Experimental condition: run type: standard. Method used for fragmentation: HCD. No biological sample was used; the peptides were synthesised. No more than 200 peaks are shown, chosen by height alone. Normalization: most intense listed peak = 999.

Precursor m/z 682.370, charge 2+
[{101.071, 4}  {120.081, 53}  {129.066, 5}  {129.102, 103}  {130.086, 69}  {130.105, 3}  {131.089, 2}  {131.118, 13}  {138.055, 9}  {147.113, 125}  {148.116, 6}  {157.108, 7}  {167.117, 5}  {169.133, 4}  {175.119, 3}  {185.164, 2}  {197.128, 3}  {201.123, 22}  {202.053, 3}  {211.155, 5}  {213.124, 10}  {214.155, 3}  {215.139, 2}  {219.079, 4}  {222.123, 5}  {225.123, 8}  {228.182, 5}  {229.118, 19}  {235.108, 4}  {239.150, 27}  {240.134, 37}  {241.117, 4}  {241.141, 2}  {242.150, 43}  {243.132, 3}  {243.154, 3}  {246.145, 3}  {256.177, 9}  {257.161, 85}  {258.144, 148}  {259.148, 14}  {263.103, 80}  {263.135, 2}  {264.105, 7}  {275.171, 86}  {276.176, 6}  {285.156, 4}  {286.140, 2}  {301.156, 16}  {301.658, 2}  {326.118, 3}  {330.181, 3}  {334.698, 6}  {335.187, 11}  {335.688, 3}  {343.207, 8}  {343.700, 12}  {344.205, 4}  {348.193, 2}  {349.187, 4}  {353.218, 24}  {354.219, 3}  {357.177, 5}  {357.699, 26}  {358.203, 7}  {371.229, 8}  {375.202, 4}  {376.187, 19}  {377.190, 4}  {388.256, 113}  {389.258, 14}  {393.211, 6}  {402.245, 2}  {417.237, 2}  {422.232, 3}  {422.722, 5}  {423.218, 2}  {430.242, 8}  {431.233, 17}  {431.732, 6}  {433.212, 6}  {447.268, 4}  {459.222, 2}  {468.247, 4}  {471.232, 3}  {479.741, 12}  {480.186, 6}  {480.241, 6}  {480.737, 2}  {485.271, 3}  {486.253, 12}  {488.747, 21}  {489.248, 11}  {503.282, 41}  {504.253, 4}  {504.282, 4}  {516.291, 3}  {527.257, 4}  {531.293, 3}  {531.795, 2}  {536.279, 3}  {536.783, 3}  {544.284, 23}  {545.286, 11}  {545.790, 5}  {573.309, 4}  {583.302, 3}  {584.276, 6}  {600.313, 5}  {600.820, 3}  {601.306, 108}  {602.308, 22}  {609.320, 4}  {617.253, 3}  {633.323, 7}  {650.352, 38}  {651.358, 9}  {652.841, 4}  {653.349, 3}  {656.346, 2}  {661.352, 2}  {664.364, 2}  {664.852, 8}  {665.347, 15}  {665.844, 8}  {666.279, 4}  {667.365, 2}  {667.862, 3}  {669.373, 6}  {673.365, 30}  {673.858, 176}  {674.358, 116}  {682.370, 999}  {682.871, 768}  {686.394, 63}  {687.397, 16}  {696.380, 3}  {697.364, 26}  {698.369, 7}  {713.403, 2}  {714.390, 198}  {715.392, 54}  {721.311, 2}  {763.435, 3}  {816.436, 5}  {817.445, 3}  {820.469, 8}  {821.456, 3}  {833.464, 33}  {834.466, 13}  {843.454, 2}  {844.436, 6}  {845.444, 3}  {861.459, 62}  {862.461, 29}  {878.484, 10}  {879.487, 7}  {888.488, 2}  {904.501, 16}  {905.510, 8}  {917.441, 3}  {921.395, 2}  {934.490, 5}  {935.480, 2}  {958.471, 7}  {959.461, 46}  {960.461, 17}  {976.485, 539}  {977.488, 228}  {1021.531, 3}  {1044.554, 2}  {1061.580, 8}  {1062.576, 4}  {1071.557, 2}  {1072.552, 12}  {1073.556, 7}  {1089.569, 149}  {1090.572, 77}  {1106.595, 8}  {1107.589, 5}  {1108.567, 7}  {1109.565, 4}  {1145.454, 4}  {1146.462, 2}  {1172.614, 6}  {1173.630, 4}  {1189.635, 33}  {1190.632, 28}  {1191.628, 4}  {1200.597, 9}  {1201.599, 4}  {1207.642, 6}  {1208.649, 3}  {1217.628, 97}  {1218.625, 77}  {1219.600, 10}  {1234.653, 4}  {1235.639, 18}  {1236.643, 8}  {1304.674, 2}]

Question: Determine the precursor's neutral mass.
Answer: 1362.725 Da, from (m/z − 1.00728) × 2.

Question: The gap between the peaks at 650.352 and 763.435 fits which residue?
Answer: The residue mass of leucine or isoleucine (L/I) is 113.084, which matches the gap of 113.083.

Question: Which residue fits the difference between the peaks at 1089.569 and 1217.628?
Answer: Here the gap is 128.059, a match for glutamine (Q) with its residue mass of 128.059.

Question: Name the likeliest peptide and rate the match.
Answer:
* RVSSNGIFDLQK (0.99)

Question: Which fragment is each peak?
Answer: 101.071 imm(Q) | 120.081 imm(F) | 129.102 y1-H2O | 130.086 y1-NH3 | 130.105 y1-H2O iso1 | 131.089 y1-NH3 iso1 | 147.113 y1 | 148.116 y1 iso1 | 201.123 int. DL-CO | 214.155 int. LQ-CO | 228.182 a2 | 229.118 int. DL | 235.108 int. FD-CO | 239.150 b2-NH3 | 242.150 int. LQ | 243.154 int. LQ iso1 | 256.177 b2 | 257.161 y2-H2O | 258.144 y2-NH3 | 259.148 y2-NH3 iso1 | 263.103 int. FD | 264.105 int. FD iso1 | 275.171 y2 | 276.176 y2 iso1 | 285.156 int. NGI | 301.156 b6 2+ | 301.658 b6 2+ iso1 | 343.207 b3 | 349.187 b7-NH3 2+ | 357.177 int. DLQ | 357.699 b7 2+ | 358.203 b7 2+ iso1 | 371.229 y3-NH3 | 376.187 int. IFD | 377.190 int. IFD iso1 | 388.256 y3 | 389.258 y3 iso1 | 402.245 a4 | 422.232 b8-H2O 2+ | 422.722 b8-NH3 2+ | 430.242 b4 | 431.233 b8 2+ | 431.732 b8 2+ iso1 | 479.741 b9-H2O 2+ | 480.241 b9-H2O 2+ iso1 | 485.271 y4-H2O | 486.253 y4-NH3 | 488.747 b9 2+ | 489.248 b9 2+ iso1 | 503.282 y4 | 504.282 y4 iso1 | 516.291 a5 | 527.257 b5-NH3 | 536.279 b10-H2O 2+ | 536.783 b10-H2O 2+ iso1 | 544.284 b5 | 545.286 b5 iso1 | 573.309 a6 | 584.276 b6-NH3 | 600.313 b11-H2O 2+ | 600.820 b11-H2O 2+ iso1 | 601.306 b6 | 602.308 b6 iso1 | 609.320 b11 2+ | 633.323 y5-NH3 | 650.352 y5 | 651.358 y5 iso1 | 673.365 precursor-H2O 2+ | 673.858 precursor-NH3 2+ | 674.358 precursor-NH3 2+ iso1 | 682.370 precursor 2+ | 682.871 precursor 2+ iso1 | 686.394 a7 | 687.397 a7 iso1 | 696.380 b7-H2O | 697.364 b7-NH3 | 698.369 b7-NH3 iso1 | 714.390 b7 | 715.392 b7 iso1 | 763.435 y6 | 833.464 a8 | 834.466 a8 iso1 | 843.454 b8-H2O | 844.436 b8-NH3 | 845.444 b8-NH3 iso1 | 861.459 b8 | 862.461 b8 iso1 | 958.471 b9-H2O | 959.461 b9-NH3 | 960.461 b9-NH3 iso1 | 976.485 b9 | 977.488 b9 iso1 | 1021.531 y9 | 1061.580 a10 | 1062.576 a10 iso1 | 1071.557 b10-H2O | 1072.552 b10-NH3 | 1073.556 b10-NH3 iso1 | 1089.569 b10 | 1090.572 b10 iso1 | 1108.567 y10 | 1109.565 y10 iso1 | 1189.635 a11 | 1190.632 a11 iso1 | 1191.628 a11 iso2 | 1200.597 b11-NH3 | 1201.599 b11-NH3 iso1 | 1207.642 y11 | 1208.649 y11 iso1 | 1217.628 b11 | 1218.625 b11 iso1

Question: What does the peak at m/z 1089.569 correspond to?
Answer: m/z 1089.569 is b10: the first 10 residues (RVSSNGIFDL), charge 1+.